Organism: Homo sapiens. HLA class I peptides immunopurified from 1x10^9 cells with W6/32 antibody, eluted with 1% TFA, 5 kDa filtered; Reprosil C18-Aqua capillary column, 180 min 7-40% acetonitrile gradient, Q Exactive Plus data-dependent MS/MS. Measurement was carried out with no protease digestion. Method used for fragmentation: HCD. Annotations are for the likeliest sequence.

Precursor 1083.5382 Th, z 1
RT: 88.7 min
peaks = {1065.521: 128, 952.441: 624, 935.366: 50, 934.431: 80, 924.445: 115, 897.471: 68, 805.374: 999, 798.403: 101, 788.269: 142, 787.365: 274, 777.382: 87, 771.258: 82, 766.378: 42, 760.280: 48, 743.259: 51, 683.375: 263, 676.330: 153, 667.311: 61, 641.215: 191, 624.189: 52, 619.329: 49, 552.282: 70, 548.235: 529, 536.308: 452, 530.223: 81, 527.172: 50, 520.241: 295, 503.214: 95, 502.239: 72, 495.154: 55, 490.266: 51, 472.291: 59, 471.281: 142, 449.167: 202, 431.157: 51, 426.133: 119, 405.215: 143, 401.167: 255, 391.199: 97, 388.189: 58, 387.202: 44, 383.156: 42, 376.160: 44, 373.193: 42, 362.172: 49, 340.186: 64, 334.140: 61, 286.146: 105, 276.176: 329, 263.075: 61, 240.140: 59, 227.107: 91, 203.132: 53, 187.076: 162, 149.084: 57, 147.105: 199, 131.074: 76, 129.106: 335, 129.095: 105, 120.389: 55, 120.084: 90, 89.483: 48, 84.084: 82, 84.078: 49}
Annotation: {"536.308": "y4", "683.375": "y5 +F", "798.403": "y6 +D", "897.471": "y7 +V", "401.167": "b4", "548.235": "b5 +F", "676.330": "b6 +K", "805.374": "b7 +E", "952.441": "b8 +F", "383.156": "b4-H2O", "530.223": "b5-H2O", "787.365": "b7-H2O", "934.431": "b8-H2O", "520.241": "a5", "777.382": "a7", "924.445": "a8", "1065.521": "p-H2O", "362.172": "internal-VDF", "387.202": "internal-FKE-H2O", "391.199": "internal-DFK", "405.215": "internal-FKE", "490.266": "internal-VDFK", "552.282": "internal-FKEF"}
Proposed sequence: GEVDFKEFI, confident
Molecular formula: C51H74N10O16 | Theoretical neutral mass: 1082.5284 Da | Precursor error: +2.3 ppm | Backbone bonds with an ion: 7 of 8 | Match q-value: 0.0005 | Order taken from the database: G1-E2